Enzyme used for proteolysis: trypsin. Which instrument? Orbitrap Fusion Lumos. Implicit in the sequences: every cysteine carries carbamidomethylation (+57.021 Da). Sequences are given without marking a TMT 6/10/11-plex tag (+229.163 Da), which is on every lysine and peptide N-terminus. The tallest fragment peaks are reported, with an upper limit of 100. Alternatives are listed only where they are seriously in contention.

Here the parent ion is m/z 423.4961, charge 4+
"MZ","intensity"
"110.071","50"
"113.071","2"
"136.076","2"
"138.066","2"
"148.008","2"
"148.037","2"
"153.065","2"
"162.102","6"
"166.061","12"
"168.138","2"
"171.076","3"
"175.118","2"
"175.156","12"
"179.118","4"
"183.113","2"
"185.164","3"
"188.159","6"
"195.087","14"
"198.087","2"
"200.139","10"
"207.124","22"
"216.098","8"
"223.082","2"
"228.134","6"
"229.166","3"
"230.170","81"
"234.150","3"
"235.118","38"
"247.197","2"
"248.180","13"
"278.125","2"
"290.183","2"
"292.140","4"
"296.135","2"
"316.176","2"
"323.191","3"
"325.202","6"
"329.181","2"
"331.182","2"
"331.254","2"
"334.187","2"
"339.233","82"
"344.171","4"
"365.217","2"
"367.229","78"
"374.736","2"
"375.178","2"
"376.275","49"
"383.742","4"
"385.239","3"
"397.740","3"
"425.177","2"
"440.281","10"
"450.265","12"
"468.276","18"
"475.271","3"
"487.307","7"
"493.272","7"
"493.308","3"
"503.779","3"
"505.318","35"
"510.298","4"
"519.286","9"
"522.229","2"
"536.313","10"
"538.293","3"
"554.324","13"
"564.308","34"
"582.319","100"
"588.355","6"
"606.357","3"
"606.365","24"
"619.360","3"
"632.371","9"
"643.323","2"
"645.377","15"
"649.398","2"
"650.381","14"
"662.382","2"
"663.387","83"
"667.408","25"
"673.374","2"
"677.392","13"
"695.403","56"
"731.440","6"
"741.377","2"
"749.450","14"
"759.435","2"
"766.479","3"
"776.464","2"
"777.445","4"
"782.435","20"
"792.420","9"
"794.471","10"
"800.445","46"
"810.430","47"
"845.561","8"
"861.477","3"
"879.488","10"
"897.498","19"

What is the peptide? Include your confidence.
HTNLVPHGTEK
Estimated probability: 99%
Other candidates: none close

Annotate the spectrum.
110.071 Imm-H, 195.087 int(HG), 198.087 int(TN-18), 200.139 int(NL-28), 207.124 int(PH-28), 216.098 int(TN), 228.134 int(NL), 230.170 whole tag, 235.118 int(PH), 278.125 int(HGT-18), 292.140 int(PHG), 296.135 int(HGT), 323.191 y_4-18^2, 329.181 int(TNL), 334.187 int(VPH), 339.233 a_1, 367.229 b_1, 376.275 y_1, 397.740 b_5^2, 425.177 int(HGTE), 440.281 a_2, 450.265 b_2-18, 468.276 b_2, 487.307 y_2-18, 505.318 y_2, 522.229 int(PHGTE), 554.324 a_3, 564.308 b_3-18, 582.319 b_3, 588.355 y_3-18, 606.365 y_3, 645.377 y_4-18, 663.387 y_4, 667.408 a_4, 677.392 b_4-18, 695.403 b_4, 766.479 a_5, 776.464 b_5-18, 777.445 b_5-17, 782.435 y_5-18, 794.471 b_5, 800.445 y_5, 879.488 y_6-18, 897.498 y_6

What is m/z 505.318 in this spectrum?
m/z 505.318 corresponds to y_2, i.e. the last 2 residues (EK), charge 1+.

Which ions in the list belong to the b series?
b1, b2, b3, b4 and b5.

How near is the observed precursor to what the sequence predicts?
-0.9 ppm, based on a calculated m/z of 423.4965.

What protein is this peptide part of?
Murinoglobulin-1 (Mug1, P28665), residues 645 to 655.